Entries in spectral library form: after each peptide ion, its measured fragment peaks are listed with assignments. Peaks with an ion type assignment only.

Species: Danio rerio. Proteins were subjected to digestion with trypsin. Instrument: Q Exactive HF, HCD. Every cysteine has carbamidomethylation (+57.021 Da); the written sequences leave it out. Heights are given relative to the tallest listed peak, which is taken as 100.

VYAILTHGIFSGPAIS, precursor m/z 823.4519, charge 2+
{110.072, 18} <imm. H>
{120.081, 57} <imm. F>
{136.076, 70} <imm. Y>
{141.102, 19} <int. PA-CO>
{155.082, 24} <int. GP>
{169.097, 39} <int. PA>
{185.129, 11} <int. AI>
{201.123, 21} <y(2)-H2O>
{219.134, 32} <y(2)>
{226.119, 46} <int. GPA>
{227.175, 11} <int. IL>
{235.144, 67} <a(2)>
{242.115, 13} <int. SGP>
{263.139, 63} <b(2)>
{282.182, 22} <int. PAI>
{313.151, 38} <int. SGPA>
{334.177, 50} <b(3)>
{339.204, 14} <int. GPAI>
{387.222, 25} <y(4)>
{409.221, 15} <int. LTHG>
{419.268, 12} <a(4)>
{426.237, 20} <y(5)-H2O>
{447.261, 14} <b(4)>
{621.343, 13} <b(12)-H2O 2+>
{678.872, 12} <b(13) 2+>
{780.437, 14} <b(7)-H2O>
{798.449, 20} <b(7)>
{855.475, 48} <b(8)>
{968.559, 99} <b(9)>
{1115.627, 54} <b(10)>
{1184.640, 23} <b(11)-H2O>
{1202.656, 15} <b(11)>
{1241.678, 44} <b(12)-H2O>
{1259.680, 91} <b(12)>
{1399.776, 25} <a(14)>
{1427.773, 100} <b(14)>
Reliability: confident, 99%

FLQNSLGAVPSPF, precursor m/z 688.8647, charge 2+
{120.081, 12} <imm. F>
{185.092, 6} <int. PS>
{197.129, 2} <int. VP>
{202.084, 3} <int. NS>
{228.135, 3} <int. GAV>
{233.166, 5} <a(2)>
{243.110, 3} <int. QN>
{261.161, 3} <b(2)>
{263.140, 100} <y(2)>
{312.130, 3} <int. QNS-H2O>
{330.142, 2} <int. QNS>
{350.172, 9} <y(3)>
{389.219, 3} <b(3)>
{429.216, 4} <y(4)-H2O>
{447.224, 20} <y(4)>
{546.293, 6} <y(5)>
{814.412, 6} <b(8)-NH3>
{831.438, 5} <b(8)>
{874.465, 9} <y(9)>
{930.498, 2} <b(9)>
Reliability: confident, 99%

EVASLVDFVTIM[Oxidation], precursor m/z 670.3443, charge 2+
{120.081, 13} <imm. F>
{166.054, 100} <y(1)>
{201.124, 25} <a(2)>
{211.108, 5} <b(2)-H2O>
{215.140, 8} <y(2)-CH4SO>
{229.119, 16} <b(2)>
{263.102, 4} <int. DF>
{279.138, 34} <y(2)>
{282.145, 6} <b(3)-H2O>
{300.157, 7} <b(3)>
{362.173, 8} <y(3)-H2O>
{369.178, 11} <b(4)-H2O>
{380.186, 12} <y(3)>
{387.187, 4} <b(4)>
{463.218, 4} <int. DFVT>
{475.254, 4} <int. LVDF>
{482.263, 13} <b(5)-H2O>
{500.273, 7} <b(5)>
{581.331, 5} <b(6)-H2O>
{599.340, 4} <b(6)>
{696.355, 4} <b(7)-H2O>
{714.371, 7} <b(7)>
{861.442, 4} <b(8)>
Reliability: confident, 99%